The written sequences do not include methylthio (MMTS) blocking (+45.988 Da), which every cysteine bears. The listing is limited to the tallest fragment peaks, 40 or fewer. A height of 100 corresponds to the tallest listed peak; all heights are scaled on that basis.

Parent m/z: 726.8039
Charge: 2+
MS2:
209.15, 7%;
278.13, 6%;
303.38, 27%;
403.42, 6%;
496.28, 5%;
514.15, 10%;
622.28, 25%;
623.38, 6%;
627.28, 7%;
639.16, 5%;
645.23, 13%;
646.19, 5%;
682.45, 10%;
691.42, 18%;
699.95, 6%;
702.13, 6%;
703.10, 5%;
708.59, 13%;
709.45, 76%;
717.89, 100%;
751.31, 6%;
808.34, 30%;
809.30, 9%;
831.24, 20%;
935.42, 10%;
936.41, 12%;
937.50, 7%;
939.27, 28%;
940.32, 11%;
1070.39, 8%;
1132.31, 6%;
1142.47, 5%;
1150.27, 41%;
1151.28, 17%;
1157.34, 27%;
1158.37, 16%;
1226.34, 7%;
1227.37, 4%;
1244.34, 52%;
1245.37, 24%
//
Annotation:
622.28 y5
751.31 y6 +E
808.34 y7 +G
939.27 y8 +M
1070.39 y9 +M
1157.34 y10 +S
1244.34 y11 +S
691.42 y12 2+ +H
209.15 b2 +AH
514.15 b5 +SSM
645.23 b6 +M
702.13 b7 +G
831.24 b8 +E
1150.27 b11 +GFD
1226.34 y11-H2O
682.45 y12-H2O 2+
278.13 b3-H2O
496.28 b5-H2O
627.28 b6-H2O
1132.31 b11-H2O
717.89 precursor-H2O 2+
623.38 y5 M+1
646.19 b6 M+1
809.30 y7 M+1
940.32 y8 M+1
1151.28 b11 M+1
1158.37 y10 M+1
1245.37 y11 M+1
Proposed sequence: AHSSMMGEGFDQR 99%
Mods: none
Chemical formula: C58H89N19O21S2
Mass error: +0.7 ppm
Backbone bonds with an ion: 9 of 12
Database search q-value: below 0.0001
Protein's organism: Bemisia tabaci
Measured neutral mass: 1451.593 Da
Residues the ladder does not order: G9-D11, Q12-R13

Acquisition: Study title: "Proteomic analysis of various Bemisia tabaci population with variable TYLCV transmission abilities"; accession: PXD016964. organism=Bemisia tabaci. Experimental condition: material: whole adult insects; medium: cotton seedlings. The sample was digested using trypsin. MS/MS acquired on LTQ Orbitrap Velos. Low-resolution MS/MS; allow 0.5 m/z on fragment masses.